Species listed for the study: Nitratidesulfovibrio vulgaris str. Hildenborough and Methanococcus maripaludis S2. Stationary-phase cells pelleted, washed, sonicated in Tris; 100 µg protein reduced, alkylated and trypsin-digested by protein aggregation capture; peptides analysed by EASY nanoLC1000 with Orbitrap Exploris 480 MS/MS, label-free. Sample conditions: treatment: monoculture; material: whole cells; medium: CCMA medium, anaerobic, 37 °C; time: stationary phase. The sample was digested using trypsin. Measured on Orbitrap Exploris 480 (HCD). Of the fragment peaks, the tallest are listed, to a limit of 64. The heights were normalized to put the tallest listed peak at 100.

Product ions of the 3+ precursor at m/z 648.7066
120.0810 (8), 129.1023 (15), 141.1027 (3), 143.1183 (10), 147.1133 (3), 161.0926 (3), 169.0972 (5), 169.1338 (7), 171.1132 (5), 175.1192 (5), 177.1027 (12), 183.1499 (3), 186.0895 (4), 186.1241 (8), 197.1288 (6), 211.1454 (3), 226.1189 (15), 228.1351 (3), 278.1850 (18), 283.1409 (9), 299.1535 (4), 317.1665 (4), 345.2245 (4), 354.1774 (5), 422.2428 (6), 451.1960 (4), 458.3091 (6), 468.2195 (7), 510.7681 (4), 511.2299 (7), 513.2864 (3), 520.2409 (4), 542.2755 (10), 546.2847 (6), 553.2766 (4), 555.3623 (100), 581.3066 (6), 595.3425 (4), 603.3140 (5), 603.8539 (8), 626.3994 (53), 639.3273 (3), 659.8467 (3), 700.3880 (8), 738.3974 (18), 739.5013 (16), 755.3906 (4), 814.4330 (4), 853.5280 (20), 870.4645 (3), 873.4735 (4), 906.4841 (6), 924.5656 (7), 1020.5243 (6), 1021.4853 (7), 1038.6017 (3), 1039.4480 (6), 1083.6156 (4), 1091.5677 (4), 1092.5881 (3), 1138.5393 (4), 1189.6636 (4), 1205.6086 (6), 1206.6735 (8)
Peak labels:
* 175.12 = y1
* 345.22 = y3
* 458.31 = y4
* 555.36 = y5
* 278.19 = y5(2+)
* 626.40 = y6
* 853.53 = y8
* 924.57 = y9
* 1038.60 = y10
* 603.85 = y12(2+)
* 186.12 = b2
* 317.17 = b3
* 542.28 = b5
* 639.33 = b6
* 738.40 = b7
* 906.48 = b9
* 1020.52 = b10
* 510.77 = b10(2+)
* 1091.57 = b11
* 546.28 = b11(2+)
* 1205.61 = b12
* 603.31 = b12(2+)
* 659.85 = b13(2+)
* 1189.66 = y12-NH3
* 595.34 = y12-NH3(2+)
* 169.10 = b2-NH3
* 299.15 = b3-H2O
* 143.12 = internal VA-CO
* 169.13 = internal PV-CO
* 171.11 = internal VA
* 183.15 = internal PL-CO
* 186.09 = internal AN
* 197.13 = internal PV
* 211.15 = internal PL
* 226.12 = internal PQ
* 228.14 = internal NL
* 283.14 = internal PAN
* 354.18 = internal PANA
* 422.24 = internal PQPV
* 468.22 = internal PANAN
* 581.31 = internal PANANL
Proposed peptides: {"GKMPQPVPANANLAPLVAR": "good"}
Formula: C86H146N26O23S; Monoisotopic mass: 1943.0775 Da; Error: +10.5 ppm; Matched intensity: 75%; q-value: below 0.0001; Source protein: Large ribosomal subunit protein uL1 (rpl1, Q6M0L0); Residues: 127-145; Measured neutral mass: 1943.098 Da; Order not shown by the fragments: G1-K2, P4-Q5, P8-A9, V17-A18